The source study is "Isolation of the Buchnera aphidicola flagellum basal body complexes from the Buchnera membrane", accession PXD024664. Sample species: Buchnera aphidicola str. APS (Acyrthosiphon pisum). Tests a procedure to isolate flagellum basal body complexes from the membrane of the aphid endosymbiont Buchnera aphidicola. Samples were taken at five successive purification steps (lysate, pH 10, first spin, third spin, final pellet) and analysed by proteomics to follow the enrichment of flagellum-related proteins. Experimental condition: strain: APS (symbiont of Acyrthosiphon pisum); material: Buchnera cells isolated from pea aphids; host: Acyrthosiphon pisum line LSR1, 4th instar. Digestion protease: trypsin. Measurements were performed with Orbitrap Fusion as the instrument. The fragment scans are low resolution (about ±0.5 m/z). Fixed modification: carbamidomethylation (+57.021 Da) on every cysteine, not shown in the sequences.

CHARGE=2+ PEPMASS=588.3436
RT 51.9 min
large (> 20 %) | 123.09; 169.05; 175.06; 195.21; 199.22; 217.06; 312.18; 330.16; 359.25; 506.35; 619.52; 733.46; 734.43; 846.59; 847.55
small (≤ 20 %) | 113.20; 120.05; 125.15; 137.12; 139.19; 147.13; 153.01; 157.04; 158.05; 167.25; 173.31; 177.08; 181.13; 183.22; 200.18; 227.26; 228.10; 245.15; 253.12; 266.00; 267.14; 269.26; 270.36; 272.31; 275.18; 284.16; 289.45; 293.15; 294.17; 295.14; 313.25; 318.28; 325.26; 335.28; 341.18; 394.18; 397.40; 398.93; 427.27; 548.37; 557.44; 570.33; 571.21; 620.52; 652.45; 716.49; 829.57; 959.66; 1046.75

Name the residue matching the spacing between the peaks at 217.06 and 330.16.
The residue matching the gap of 113.10 is leucine or isoleucine (L/I), residue mass 113.08.

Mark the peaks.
[(120.05, "immonium F"), (175.06, "y1"), (199.22, "b2-H2O"), (217.06, "b2"), (312.18, "b3-H2O"), (330.16, "b3"), (359.25, "y3"), (506.35, "y4"), (557.44, "b5"), (619.52, "y5"), (620.52, "y5 isotope"), (652.45, "b6-H2O"), (733.46, "y6"), (734.43, "y6 isotope"), (846.59, "y7"), (847.55, "y7 isotope"), (959.66, "y8"), (1046.75, "y9")]

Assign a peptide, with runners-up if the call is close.
ESILNLFALR [99%]

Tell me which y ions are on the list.
y1, y3, y4, y5, y6, y7, y8 and y9.